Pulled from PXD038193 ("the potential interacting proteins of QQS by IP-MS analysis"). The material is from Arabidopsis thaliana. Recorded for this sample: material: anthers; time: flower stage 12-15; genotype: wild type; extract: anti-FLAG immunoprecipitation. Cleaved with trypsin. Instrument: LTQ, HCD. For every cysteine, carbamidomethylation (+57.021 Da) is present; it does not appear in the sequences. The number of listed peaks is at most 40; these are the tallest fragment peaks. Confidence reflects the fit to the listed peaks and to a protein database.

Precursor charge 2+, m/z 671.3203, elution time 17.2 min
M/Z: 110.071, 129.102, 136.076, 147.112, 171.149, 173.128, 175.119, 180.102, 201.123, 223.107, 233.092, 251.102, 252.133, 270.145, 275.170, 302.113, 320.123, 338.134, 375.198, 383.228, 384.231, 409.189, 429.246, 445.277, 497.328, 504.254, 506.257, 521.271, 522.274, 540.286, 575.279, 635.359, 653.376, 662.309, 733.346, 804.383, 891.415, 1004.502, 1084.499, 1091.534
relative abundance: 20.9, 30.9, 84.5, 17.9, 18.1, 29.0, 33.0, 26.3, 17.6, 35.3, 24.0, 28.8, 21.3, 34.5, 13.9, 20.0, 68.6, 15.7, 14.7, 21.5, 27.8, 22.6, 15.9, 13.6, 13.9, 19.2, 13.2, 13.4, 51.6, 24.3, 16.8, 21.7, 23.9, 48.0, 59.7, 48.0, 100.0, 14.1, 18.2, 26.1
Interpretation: YSSLSAASAEAER
Reliability: 0.99
Modified residues: none
Molecular formula: C55H88N16O23
Share of listed intensity explained: 57%
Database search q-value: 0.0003
Precursor neutral mass: 1340.626 Da
Order taken from the database: Y1-S2, A9-E10, A11-E12
Marked peaks: 175.119 -> y1, 375.198 -> y3, 575.279 -> y5, 662.309 -> y6, 733.346 -> y7, 804.383 -> y8, 891.415 -> y9, 1004.502 -> y10, 1091.534 -> y11, 251.102 -> b2, 338.134 -> b3, 233.092 -> b2-H2O, 320.123 -> b3-H2O, 223.107 -> a2, 173.128 -> int SL-CO, 201.123 -> int SL, 136.076 -> imm(Y)